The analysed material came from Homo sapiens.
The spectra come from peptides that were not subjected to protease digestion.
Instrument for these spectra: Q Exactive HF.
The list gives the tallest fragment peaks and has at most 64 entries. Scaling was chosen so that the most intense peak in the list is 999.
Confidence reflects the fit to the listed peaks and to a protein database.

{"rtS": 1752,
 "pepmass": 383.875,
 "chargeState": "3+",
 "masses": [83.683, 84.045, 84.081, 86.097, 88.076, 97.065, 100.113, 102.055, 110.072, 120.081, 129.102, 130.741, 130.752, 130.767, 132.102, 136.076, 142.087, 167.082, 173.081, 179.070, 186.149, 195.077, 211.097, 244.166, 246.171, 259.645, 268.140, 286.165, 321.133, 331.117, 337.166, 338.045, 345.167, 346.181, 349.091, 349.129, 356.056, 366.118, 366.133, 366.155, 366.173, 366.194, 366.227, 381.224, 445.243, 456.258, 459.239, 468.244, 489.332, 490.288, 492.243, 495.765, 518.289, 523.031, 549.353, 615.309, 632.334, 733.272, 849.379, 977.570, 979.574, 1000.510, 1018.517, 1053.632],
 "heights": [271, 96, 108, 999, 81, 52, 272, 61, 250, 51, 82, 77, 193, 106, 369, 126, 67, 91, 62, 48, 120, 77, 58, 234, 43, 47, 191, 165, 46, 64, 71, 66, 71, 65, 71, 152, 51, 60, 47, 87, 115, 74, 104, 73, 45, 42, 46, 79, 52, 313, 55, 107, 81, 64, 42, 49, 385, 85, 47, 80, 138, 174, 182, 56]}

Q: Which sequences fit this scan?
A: [-17.0265]-QRIHNRETL - 99%

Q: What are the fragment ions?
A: 132.10: y1 | 268.14: b2 | 381.22: b3 | 259.65: b4++ | 459.24: b7++ | 1018.52: b8 | 1000.51: b8-H2O | 84.05: a1 | 86.10: imm. L/I | 102.06: imm. E | 110.07: imm. H

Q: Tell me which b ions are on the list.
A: b2, b3, b4, b7 and b8.

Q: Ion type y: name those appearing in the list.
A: y1.